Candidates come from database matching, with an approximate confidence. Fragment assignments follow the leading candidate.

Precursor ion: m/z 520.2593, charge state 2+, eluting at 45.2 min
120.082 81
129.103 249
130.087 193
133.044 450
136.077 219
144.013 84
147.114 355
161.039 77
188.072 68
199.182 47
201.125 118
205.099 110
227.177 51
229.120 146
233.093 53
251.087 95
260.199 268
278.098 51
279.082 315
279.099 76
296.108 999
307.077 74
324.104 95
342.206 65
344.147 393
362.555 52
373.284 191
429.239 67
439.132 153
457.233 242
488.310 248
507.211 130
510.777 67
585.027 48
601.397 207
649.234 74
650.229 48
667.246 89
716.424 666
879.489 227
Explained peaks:
296.108 a2
716.424 y6
133.044 a1
344.147 internal DID
147.114 y1
260.199 y2
129.103 y1-H2O
488.310 y4
457.233 internal DIDL
879.489 y7
136.077 imm. Y
601.397 y5
130.087 y1-NH3
373.284 y3
439.132 b3
229.120 internal DI
507.211 internal YDID
201.125 internal DI-CO
324.104 b2
667.246 b5
279.099 internal YD
649.234 b5-H2O
342.206 internal IDL
227.177 internal LL
199.182 internal LL-CO
Interpretation: C(cam)YDIDLLK 99%
Chemical formula: C46H74N10O15S; Share of listed intensity explained: 82%; Bonds covered: 7 of 7; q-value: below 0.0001; Species: Trichoplusia ni; Residues whose order the peaks leave open: none

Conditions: Source organism: Trichoplusia ni. Sample details: strain: High Five cells; material: purified recombinant human UBR4/KCMF1/CALM1 complex with copurified insect proteins; extract: HisTrap affinity and size-exclusion purification. Enzyme used for proteolysis: trypsin. For these measurements the instrument was Orbitrap Exploris 480 and fragmentation was done by HCD.